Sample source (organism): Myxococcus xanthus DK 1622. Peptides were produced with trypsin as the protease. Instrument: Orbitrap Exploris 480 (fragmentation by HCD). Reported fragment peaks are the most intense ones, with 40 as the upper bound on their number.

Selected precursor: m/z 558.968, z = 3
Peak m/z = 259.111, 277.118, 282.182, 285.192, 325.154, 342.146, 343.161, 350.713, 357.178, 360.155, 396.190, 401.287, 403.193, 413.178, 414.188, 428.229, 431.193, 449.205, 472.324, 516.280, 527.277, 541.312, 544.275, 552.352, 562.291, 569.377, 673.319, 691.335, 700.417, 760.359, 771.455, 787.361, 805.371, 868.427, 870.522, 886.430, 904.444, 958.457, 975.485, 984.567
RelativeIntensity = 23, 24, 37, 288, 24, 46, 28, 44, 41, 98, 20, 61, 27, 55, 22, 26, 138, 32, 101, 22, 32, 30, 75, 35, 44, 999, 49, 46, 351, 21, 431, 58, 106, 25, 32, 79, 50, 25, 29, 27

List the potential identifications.
EFTALENVAMPALIR
Certainty: 99%
Alternatives: none close

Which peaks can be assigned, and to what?
ion	m/z
y3	401.287
y4	472.324
y5	569.377
y5 2+	285.192
y6	700.417
y6 2+	350.713
y7	771.455
y8	870.522
y9	984.567
b2	277.118
b4	449.205
b5	562.291
b6	691.335
b7	805.371
b8	904.444
b9	975.485
y5-NH3	552.352
b2-H2O	259.111
b3-H2O	360.155
b4-H2O	431.193
b5-H2O	544.275
b6-H2O	673.319
b7-H2O	787.361
b8-H2O	886.430
b9-NH3	958.457
internal-PAL	282.182
internal-ENV	343.161
internal-LEN	357.178

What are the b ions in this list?
b2, b4, b5, b6, b7, b8 and b9.

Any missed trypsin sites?
Count: 0.